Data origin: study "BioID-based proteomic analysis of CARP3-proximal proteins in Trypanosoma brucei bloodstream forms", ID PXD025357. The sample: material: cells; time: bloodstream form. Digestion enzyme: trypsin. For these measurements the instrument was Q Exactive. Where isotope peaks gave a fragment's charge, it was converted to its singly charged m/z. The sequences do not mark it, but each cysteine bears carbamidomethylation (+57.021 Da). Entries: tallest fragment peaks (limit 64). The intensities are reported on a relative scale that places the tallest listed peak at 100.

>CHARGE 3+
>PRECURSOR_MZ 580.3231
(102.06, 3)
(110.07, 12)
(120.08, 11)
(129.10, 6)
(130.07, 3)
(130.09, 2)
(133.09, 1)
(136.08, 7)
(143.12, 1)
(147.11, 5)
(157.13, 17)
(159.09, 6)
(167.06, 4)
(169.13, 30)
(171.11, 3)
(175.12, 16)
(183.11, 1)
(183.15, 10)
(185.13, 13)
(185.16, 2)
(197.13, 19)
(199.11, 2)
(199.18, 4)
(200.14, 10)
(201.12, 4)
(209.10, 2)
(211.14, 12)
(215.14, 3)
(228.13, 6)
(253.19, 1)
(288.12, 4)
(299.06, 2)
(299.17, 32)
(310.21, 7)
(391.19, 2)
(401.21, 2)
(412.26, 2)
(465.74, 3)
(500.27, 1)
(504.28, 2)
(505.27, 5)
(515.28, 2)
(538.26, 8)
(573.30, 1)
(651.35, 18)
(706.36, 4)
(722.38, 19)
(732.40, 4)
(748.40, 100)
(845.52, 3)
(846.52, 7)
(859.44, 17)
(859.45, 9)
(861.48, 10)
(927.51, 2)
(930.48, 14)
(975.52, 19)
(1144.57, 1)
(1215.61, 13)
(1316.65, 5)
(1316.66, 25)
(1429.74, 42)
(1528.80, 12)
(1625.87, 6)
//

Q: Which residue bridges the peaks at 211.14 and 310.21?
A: Difference 99.07, in line with valine (V) (residue mass 99.07).

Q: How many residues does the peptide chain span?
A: Peptide length = 16 residues.

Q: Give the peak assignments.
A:
ion	m/z
imm E	102.06
imm H	110.07
imm F	120.08
internal VA-CO	143.12
internal AI-CO	157.13
internal PV-CO	169.13
internal VA	171.11
y1	175.12
internal IS-H2O	183.11
a2	183.15
internal AI	185.13
internal PV	197.13
internal IS	201.12
internal AH	209.10
b2	211.14
internal LT	215.14
internal TAD	288.12
b3	310.21
internal LTAD	401.21
y8^2+	465.74
y9^2+	515.28
y4	538.26
y5	651.35
y13-H2O^2+	706.36
y6	722.38
y7	859.44
y8	930.48
y10	1144.57
y11	1215.61
y12	1316.66
y13	1429.74
y14	1528.80
y15	1625.87

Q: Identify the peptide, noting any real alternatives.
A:
* IPVLTADVAHAISFER | 99%

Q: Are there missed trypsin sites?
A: It has none.